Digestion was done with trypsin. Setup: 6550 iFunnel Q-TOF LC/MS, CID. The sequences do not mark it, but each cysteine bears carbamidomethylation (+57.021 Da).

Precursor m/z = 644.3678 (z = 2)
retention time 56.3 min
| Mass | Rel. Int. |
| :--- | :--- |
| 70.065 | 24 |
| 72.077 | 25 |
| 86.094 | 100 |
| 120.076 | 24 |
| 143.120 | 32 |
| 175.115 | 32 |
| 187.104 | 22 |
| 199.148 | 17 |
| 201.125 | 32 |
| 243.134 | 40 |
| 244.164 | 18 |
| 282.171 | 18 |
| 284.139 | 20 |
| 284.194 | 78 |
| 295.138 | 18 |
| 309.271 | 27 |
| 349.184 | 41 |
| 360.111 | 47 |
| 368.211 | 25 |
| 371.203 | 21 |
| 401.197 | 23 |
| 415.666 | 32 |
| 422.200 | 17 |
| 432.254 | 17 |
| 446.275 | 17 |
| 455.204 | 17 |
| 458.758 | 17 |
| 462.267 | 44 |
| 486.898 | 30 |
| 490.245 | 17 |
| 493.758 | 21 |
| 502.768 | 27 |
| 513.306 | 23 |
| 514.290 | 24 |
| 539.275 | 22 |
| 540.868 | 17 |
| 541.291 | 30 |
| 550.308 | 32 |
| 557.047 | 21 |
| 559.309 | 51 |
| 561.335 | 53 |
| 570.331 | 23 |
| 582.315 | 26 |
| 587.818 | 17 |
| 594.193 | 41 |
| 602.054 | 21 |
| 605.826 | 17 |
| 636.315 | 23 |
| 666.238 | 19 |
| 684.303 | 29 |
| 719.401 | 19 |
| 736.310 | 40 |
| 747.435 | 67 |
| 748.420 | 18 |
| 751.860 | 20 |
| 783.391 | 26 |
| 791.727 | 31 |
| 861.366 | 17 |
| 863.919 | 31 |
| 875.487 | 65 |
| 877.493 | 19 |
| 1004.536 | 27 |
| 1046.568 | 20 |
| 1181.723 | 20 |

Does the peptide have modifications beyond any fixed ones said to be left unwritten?
The answer is no.

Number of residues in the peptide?
13 residues in total.

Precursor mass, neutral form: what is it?
Result 1286.721 Da; calc: (m/z − 1.00728) × 2.

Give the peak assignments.
175.12 y1, 349.18 y3, 462.27 y4, 561.34 y5, 747.44 y7, 875.49 y9, 1004.54 y10, 502.77 y10++, 559.31 y11++, 587.82 y12++, 284.19 b3, 541.29 b6, 493.76 y10-H2O++, 550.31 y11-H2O++, 143.12 a2, 86.09 imm(L/I)

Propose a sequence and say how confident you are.
#1 LGLEGASVVISSR - 0.99